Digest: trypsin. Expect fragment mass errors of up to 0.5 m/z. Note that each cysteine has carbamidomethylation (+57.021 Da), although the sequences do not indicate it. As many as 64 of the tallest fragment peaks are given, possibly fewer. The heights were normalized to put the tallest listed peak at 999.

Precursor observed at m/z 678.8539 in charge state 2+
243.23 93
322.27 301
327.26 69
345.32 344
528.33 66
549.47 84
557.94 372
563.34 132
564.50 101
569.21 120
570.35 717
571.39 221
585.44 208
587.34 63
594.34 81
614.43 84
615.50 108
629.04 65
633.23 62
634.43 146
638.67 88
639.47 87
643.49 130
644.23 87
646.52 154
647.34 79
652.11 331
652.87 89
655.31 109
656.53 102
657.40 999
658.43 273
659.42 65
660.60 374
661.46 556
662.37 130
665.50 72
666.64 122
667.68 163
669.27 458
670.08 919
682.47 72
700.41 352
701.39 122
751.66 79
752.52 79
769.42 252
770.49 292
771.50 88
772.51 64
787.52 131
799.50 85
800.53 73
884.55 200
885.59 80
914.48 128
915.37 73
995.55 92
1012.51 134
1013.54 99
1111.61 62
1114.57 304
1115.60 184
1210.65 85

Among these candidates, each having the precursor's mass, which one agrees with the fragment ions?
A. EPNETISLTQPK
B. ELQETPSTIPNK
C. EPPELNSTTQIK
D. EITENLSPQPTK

D (EITENLSPQPTK). b and y ions matched: 5 for A, 6 for B, 2 for C and 14 for D.

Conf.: confident
Ions assigned:
345.32 y3
570.35 y5
657.40 y6
770.49 y7
884.55 y8
1013.54 y9
1114.57 y10
557.94 y10++
614.43 y11++
243.23 b2
587.34 b5
700.41 b6
787.52 b7
1012.51 b9
1210.65 b11
327.26 y3-H2O
752.52 y7-H2O
569.21 b5-H2O
682.47 b6-H2O
769.42 b7-H2O
995.55 b9-NH3 or y9-H2O
670.08 parent-H2O++
571.39 y5 13C
658.43 y6 13C
701.39 b6 13C
771.50 y7 13C
885.59 y8 13C
1115.60 y10 13C